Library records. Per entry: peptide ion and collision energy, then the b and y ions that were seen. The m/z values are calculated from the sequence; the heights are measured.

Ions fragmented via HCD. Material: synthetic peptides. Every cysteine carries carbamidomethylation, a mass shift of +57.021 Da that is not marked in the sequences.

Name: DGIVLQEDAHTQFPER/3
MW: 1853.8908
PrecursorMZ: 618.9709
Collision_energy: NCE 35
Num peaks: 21
173.056 13 b2
175.119 55 y1
286.140 100 b3
385.208 15 b4
401.214 57 y3
457.728 15 y7++
493.246 13 y8++
548.283 34 y4
550.760 8 y9++
615.281 7 y10++
676.341 33 y5
679.310 24 y11++
735.852 45 y12++
776.376 5 b14++
777.389 82 y6
785.386 24 y13++
914.448 44 y7
985.485 38 y8
1100.512 32 y9
1229.555 35 y10
1357.613 12 y11

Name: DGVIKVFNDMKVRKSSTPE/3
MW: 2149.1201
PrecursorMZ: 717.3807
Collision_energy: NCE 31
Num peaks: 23
148.060 4 y1
173.056 3 b2
245.113 100 y2
272.124 46 b3
346.161 4 y3
385.208 10 b4
513.303 1 b5
581.816 19 y10++
612.372 10 b6
639.330 1 y11++
696.351 4 y12++
759.440 3 b7
769.885 17 y13++
804.421 3 y7
819.419 28 y14++
873.483 3 b8
883.467 29 y15++
902.991 3 b16++
903.489 6 y8
940.009 21 y16++
953.514 18 b17++
988.510 7 b9
1031.584 3 y9

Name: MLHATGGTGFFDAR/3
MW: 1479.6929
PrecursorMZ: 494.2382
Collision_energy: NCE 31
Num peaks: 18
175.119 8 y1
245.132 2 b2
246.156 83 y2
254.629 12 y4++
328.164 7 y5++
361.183 53 y3
382.191 18 b3
453.228 11 b4
508.251 100 y4
554.276 8 b5
611.297 2 b6
655.320 29 y5
668.318 15 b7
712.341 31 y6
769.366 3 b8
826.388 24 b9
927.432 2 y9
973.456 5 b10

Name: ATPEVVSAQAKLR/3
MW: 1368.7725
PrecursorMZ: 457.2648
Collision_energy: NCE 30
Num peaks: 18
173.092 50 b2
175.119 12 y1
288.203 12 y2
308.200 6 y5++
343.719 12 y6++
387.235 44 y7++
416.298 21 y3
436.769 71 y8++
486.303 100 y9++
487.335 38 y4
550.825 62 y10++
599.351 88 y11++
615.394 21 y5
686.431 21 y6
773.463 97 y7
872.531 44 y8
971.600 32 y9
1100.642 6 y10

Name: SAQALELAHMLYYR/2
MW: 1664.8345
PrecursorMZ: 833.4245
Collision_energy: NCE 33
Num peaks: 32
159.076 24 b2
175.119 26 y1
287.135 63 b3
338.182 16 y2
358.172 78 b4
471.256 21 b5
477.237 4 y7++
501.246 27 y3
533.779 8 y8++
598.300 10 y9++
600.299 17 b6
614.330 27 y4
654.842 15 y10++
690.361 21 y11++
713.383 6 b7
745.370 54 y5
746.369 20 b13++
754.390 12 y12++
784.420 6 b8
789.909 7 y13++
882.429 84 y6
921.479 10 b9
953.466 98 y7
1052.519 9 b10
1066.550 76 y8
1165.603 6 b11
1195.593 100 y9
1308.677 57 y10
1328.667 2 b12
1379.714 46 y11
1491.730 3 b13
1507.773 4 y12

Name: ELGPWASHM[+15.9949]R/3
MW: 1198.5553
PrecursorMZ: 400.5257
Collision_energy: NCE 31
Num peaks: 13
175.119 17 y1
230.110 14 y3++
243.134 7 b2
273.626 25 y4++
309.145 48 y5++
322.154 21 y2
402.185 76 y6++
450.711 44 y7++
459.213 24 y3
479.222 55 y8++
546.245 80 y4
617.282 100 y5
803.362 43 y6